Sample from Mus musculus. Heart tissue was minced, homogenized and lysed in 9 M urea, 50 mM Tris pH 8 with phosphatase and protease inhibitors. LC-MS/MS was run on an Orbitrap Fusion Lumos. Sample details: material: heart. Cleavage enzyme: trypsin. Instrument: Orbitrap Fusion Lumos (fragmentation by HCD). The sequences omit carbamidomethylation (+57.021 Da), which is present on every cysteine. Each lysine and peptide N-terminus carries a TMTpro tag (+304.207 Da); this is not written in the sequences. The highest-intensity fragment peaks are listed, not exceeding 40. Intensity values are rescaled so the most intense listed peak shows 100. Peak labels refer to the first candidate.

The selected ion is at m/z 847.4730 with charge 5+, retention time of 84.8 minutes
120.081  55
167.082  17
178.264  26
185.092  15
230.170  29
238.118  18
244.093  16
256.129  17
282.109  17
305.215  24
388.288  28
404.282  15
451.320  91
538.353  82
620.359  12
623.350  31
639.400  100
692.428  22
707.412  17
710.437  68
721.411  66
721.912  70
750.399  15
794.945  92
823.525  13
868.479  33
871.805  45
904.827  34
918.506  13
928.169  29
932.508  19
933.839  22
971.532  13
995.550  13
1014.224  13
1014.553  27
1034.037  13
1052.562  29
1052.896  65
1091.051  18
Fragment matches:
y(3)	639.400
b(12)^2+	794.945
y(1)	451.320
y(2)	538.353
b(11)^2+ isotope	721.912
y(4)	710.437
b(11)^2+	721.411
b(23)^3+ isotope	1052.896
imm. F	120.081
b(18)^3+	871.805
b(19)^3+	904.827
b(13)^2+	868.479
b(9)^2+	623.350
b(23)^3+	1052.562
b(22)^3+ isotope	1014.553
cleaved tag	305.215
y(4)-18	692.428
b(20)^3+	933.839
b(14)^2+	932.508
internal-PSA-18	238.118
b(17)^2+	1091.051
internal-PS-18	167.082
internal-PSA	256.129
internal-QD	244.093
internal-SDDK	750.399
internal-PS	185.092
b(1)	404.282
b(21)^3+	971.532
b(22)^3+	1014.224
y(5)	823.525
b(3)	620.359
Call: VSEGPRPFAPVFFQSDDKVSLQDPSALATSK - fairly confident
Modified residues: only the fixed ones; Theoretical neutral mass: 4232.2939 Da; Intensity explained: 86%; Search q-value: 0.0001; Precursor neutral mass: 4232.329 Da